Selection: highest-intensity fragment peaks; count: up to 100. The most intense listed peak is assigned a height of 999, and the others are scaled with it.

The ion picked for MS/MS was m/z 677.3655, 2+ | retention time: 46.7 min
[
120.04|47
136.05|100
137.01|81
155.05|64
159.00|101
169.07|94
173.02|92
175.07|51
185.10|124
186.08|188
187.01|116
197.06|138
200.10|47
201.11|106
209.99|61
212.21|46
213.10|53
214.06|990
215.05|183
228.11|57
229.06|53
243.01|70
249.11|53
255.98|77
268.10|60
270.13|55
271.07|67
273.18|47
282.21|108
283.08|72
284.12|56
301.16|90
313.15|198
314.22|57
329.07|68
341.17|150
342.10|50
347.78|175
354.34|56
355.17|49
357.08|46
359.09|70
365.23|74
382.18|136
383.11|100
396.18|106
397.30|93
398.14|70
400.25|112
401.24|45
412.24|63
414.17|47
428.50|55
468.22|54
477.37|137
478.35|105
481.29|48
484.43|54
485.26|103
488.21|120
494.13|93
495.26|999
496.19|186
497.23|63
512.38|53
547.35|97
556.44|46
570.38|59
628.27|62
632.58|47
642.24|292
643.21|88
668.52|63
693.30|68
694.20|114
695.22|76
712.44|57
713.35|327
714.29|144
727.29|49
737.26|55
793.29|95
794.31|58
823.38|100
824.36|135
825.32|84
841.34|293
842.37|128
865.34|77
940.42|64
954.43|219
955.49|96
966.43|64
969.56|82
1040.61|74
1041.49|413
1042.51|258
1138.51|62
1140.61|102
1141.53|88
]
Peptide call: VNVSLQAFPGADK(+8)
Chance of being right: 0.99
Modified residues: a heavy SILAC label on K13
Error: -1.1 ppm
Precursor neutral mass: 1352.716 Da
Residues whose order the peaks leave open: V1-N2
Ions assigned:
mz,ion
155.05,y1
270.13,y2
341.17,y3
398.14,y4
495.26,y5
642.24,y6
713.35,y7
841.34,y8
954.43,y9
1041.49,y10
1140.61,y11
214.06,b2
313.15,b3
400.25,b4
712.44,b7
823.38,y8-H2O
824.36,y8-NH3
197.06,b2-NH3
382.18,b4-H2O
186.08,a2
485.26,a5
120.04,imm F
643.21,y6 isotope
714.29,y7 isotope
825.32,y8-NH3 isotope
955.49,y9 isotope
1042.51,y10 isotope
1141.53,y11 isotope

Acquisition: Sampled organism(s): Saccharomyces cerevisiae. The sample: material: chromatin fraction. Digestion of the proteins employed trypsin. Instrument = Orbitrap Fusion; fragmentation = HCD. Fragment tolerance: 0.5 m/z.